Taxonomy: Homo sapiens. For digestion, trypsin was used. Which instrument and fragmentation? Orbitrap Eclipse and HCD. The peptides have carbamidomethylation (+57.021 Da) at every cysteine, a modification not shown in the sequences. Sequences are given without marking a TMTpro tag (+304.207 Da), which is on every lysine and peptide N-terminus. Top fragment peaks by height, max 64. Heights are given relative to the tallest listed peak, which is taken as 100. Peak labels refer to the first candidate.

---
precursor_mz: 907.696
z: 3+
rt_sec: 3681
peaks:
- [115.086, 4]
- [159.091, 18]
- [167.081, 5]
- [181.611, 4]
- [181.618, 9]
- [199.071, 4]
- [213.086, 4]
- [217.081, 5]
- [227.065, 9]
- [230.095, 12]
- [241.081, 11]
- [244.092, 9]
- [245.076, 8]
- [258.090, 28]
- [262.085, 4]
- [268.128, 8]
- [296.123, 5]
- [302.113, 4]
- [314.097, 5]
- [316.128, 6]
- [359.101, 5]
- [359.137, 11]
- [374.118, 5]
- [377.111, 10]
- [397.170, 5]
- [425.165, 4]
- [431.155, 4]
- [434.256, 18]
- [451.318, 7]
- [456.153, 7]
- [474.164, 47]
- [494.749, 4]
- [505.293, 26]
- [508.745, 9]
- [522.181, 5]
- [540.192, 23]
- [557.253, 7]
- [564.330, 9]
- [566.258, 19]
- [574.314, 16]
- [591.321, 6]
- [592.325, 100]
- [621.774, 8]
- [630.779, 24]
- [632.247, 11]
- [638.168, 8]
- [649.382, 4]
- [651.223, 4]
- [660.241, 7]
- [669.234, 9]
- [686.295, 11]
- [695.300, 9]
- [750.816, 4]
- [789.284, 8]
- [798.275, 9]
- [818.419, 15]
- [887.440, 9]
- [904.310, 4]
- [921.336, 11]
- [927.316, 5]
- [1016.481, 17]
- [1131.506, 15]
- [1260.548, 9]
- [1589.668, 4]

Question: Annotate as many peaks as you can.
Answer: 921.336 [y7]; 434.256 [b1 +E]; 505.293 [b2 +A]; 592.325 [b3 +S]; 818.419 [b5 +PE]; 244.092 [y2-18]; 245.076 [y2-17]; 431.155 [y3-17]; 904.310 [y7-17]; 574.314 [b3-18]; 887.440 [b6-98]; 1016.481 [b7-98]; 1131.506 [b8-98]; 1260.548 [b9-98]; 1589.668 [b12-98]; 564.330 [a3]; 199.071 [int TD-18]; 217.081 [int TD]; 230.095 [int PC-28]; 258.090 [int PC]; 262.085 [int CT]; 302.113 [int DW]; 316.128 [int WE]; 359.101 [int CTD-18]; 359.137 [int PCT]; 374.118 [int EDE]; 377.111 [int CTD]; 474.164 [int PCTD]; 638.168 [int PES[Phospho]ED]; 660.241 [int PCTDW]; 789.284 [int PCTDWE]; 159.091 [Imm-W]

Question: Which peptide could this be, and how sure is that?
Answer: EASPES[Phospho]EDEEEALPCTDWEN
Confidence in the match: very strong

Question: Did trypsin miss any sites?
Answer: No missed cleavages.

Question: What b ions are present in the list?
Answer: b1, b2, b3 and b5.

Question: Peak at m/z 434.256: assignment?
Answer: m/z 434.256 is identified as b1, representing the first residue (E), charge 1+.